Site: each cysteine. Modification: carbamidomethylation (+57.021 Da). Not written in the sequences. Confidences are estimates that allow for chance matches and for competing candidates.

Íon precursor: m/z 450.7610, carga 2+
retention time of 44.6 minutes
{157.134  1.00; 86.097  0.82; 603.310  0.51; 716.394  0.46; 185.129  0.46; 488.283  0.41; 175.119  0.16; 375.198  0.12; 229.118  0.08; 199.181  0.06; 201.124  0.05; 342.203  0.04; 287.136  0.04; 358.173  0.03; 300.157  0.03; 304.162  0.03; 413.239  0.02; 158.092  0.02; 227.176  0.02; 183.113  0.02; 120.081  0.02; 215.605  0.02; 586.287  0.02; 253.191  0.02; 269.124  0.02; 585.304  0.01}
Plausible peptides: {"ALLDLAER": 0.99}
PTMs: none; Formula: C39H69N11O13; Share of listed intensity explained: 98%; Taxon: Frankia alni; Precursor neutral mass: 899.507 Da
Marked peaks: 175.12 -> y(1); 304.16 -> y(2); 375.20 -> y(3); 488.28 -> y(4); 603.31 -> y(5); 716.39 -> y(6); 185.13 -> b(2); 413.24 -> b(4); 158.09 -> y(1)-17; 287.14 -> y(2)-17; 358.17 -> y(3)-17; 585.30 -> y(5)-18; 586.29 -> y(5)-17; 157.13 -> a(2); 199.18 -> int LL-28; 201.12 -> int LD-28; 227.18 -> int LL; 229.12 -> int LD; 300.16 -> int DLA; 342.20 -> int LLD; 86.10 -> L/I immonium

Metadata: Taxon: Frankia alni ACN14a. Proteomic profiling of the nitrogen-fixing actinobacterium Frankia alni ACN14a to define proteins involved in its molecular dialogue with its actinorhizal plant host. Sample details: strain: ACN14a. Proteins were proteolysed with trypsin. Acquisition was done on Q Exactive.